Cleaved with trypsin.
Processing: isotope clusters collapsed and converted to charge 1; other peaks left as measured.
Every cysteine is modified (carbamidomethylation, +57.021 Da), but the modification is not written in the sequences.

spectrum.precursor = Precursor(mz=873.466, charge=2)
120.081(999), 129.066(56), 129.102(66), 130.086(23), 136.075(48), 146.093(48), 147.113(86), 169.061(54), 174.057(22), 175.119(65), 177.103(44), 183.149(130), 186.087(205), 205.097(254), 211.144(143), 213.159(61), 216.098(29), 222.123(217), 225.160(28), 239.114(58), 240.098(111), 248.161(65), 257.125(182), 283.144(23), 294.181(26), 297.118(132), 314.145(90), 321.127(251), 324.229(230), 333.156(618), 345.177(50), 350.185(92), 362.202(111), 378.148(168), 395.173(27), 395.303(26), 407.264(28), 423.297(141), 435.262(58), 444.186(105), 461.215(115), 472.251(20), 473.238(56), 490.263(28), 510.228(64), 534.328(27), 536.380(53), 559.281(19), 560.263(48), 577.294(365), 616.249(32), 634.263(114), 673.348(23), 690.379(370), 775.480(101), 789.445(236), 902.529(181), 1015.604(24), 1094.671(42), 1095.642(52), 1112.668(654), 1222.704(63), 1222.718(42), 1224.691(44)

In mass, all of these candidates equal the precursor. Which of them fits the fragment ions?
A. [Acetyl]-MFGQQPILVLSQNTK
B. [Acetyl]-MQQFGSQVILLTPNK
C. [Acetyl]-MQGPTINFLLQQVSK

The peptide is [Acetyl]-MFGQQPILVLSQNTK (A).

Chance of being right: 99%
Peak identities:
  147.113 y1
  248.161 y2
  362.202 y3
  490.263 y4
  577.294 y5
  690.379 y6
  789.445 y7
  902.529 y8
  1015.604 y9
  1112.668 y10
  174.057 b1
  321.127 b2
  378.148 b3
  634.263 b5
  129.102 y1-H2O
  130.086 y1-NH3
  345.177 y3-NH3
  472.251 y4-H2O
  473.238 y4-NH3
  559.281 y5-H2O
  560.263 y5-NH3
  673.348 y6-NH3
  1095.642 y10-NH3
  1222.718 y11-H2O
  616.249 b5-H2O
  177.103 int. FG-CO
  183.149 int. PI-CO
  186.087 int. GQ
  205.097 int. FG
  211.144 int. PI
  213.159 int. LV
  216.098 int. SQ
  257.125 int. QQ
  314.145 int. GQQ
  324.229 int. PIL
  333.156 int. FGQ
  423.297 int. PILV
  461.215 int. FGQQ
  536.380 int. PILVL
  120.081 immonium F